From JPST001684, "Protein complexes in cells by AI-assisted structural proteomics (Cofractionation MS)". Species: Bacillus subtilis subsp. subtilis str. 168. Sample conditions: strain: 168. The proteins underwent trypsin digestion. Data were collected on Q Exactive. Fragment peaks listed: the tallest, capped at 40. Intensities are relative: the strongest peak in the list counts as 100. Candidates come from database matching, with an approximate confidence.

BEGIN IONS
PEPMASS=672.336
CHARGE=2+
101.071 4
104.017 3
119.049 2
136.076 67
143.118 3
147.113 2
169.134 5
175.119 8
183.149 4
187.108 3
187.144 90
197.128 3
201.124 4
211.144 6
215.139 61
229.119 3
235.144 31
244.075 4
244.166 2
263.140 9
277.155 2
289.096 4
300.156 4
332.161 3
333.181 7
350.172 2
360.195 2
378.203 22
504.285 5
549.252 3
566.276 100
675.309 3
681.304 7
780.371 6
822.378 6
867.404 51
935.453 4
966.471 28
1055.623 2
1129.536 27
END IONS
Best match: TLYVSVDPYMR - very high, 99%
Modifications: none
Backbone bonds with an ion: 7 of 10
Species: Bacillus subtilis
Order taken from the database: T1-L2, P8-M10
Assignments: 136.076 (immonium Y), 175.119 (y1), 187.108 (int(VS)), 187.144 (a2), 197.128 (b2-H2O), 215.139 (b2), 235.144 (int(YV-CO)), 263.140 (int(YV)), 277.155 (int(LY)), 332.161 (int(YVS-H2O)), 350.172 (int(YVS)), 360.195 (b3-H2O), 378.203 (b3), 549.252 (y4-NH3), 566.276 (y4), 681.304 (y5), 780.371 (y6), 867.404 (y7), 966.471 (y8), 1129.536 (y9)